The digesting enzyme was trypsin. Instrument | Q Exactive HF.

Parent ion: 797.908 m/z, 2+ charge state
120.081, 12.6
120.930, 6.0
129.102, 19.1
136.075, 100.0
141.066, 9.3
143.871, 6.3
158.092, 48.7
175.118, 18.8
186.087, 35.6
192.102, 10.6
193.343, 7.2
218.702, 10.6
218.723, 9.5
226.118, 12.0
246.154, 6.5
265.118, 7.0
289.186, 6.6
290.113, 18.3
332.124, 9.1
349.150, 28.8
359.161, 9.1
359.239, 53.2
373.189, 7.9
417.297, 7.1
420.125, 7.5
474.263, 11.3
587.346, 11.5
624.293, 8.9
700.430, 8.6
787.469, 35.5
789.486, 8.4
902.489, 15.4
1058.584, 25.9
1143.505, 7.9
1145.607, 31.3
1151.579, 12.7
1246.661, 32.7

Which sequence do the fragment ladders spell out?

For precursor m/z 797.908 and charge 2+: neutral mass 1593.801 Da.

Reading the y ions from the C-terminus, with water plus a proton (19.018) as the start:
y1 175.118: +156.100 = R
y2 246.154: +71.036 = A
y3 359.239: +113.085 = L/I
y4 474.263: +115.024 = D
y5 587.346: +113.083 = L/I
y6 700.430: +113.084 = L/I
y7 787.469: +87.039 = S
y8 902.489: +115.020 = D
y? 1058.584: +156.095 = tentatively R, or G + V, order unknown
y? 1145.607: +87.023 = S
y? 1246.661: +101.054 = T
Remaining mass between the last y ion and MH+: 348.15 = a gap (residues unknown)

b series, N-terminal residue first, counted from a proton (1.007):
b2 186.087: +185.080 = tentatively A + N, or G + Q, order unknown
b3 349.150: +163.063 = Y

Combined: (185.080 Da)YTS(156.095 Da)DSLLDLAR. These steps give only the mass of each gap. Leu and Ile weigh the same, so both are written L.

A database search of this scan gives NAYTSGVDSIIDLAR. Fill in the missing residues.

Gap 185.080 -> NA (185.080)
Gap 156.095 -> GV (156.090)
Whole peptide: calculated 1593.800 Da, measured 1593.801.

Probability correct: 0.99
Peak identities: 136.075 is immonium Y; 158.092 is a2; 175.118 is y1; 186.087 is b2; 246.154 is y2; 265.118 is YT internal; 332.124 is b3-NH3; 349.150 is b3; 359.239 is y3; 474.263 is y4; 587.346 is y5; 700.430 is y6; 787.469 is y7; 902.489 is y8; 1058.584 is y10; 1145.607 is y11; 1246.661 is y12